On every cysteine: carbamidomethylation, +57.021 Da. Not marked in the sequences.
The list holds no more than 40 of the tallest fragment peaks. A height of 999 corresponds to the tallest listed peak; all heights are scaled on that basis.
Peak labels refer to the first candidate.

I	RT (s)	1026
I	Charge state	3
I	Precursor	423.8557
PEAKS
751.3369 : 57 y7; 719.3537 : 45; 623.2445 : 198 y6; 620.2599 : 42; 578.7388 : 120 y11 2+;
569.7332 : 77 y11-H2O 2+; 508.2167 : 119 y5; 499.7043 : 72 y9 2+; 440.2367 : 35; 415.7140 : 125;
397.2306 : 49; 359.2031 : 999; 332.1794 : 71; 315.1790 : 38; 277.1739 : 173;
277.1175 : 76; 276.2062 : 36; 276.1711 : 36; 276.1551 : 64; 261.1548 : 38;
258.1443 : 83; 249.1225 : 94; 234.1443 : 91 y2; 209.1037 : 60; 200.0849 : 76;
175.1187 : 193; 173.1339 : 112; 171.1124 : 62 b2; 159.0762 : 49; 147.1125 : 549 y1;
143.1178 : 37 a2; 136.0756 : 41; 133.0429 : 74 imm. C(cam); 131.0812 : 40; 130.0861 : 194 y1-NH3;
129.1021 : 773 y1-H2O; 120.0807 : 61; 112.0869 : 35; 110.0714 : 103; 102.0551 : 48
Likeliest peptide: IGTSCKN[Deamidated]GGCSK
Assignment confidence: confident, 99%
Chemical formula: C48H84N16O20S2 | Calculated monoisotopic mass: 1268.5489 Da | Explained intensity: 46% | Protein's organism: Homo sapiens | Measured neutral mass: 1268.545 Da

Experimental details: The material is from Homo sapiens. The sample: material: cell line; strain: TYKNUCP. Cleaved with trypsin. The experiment used HCD for fragmentation.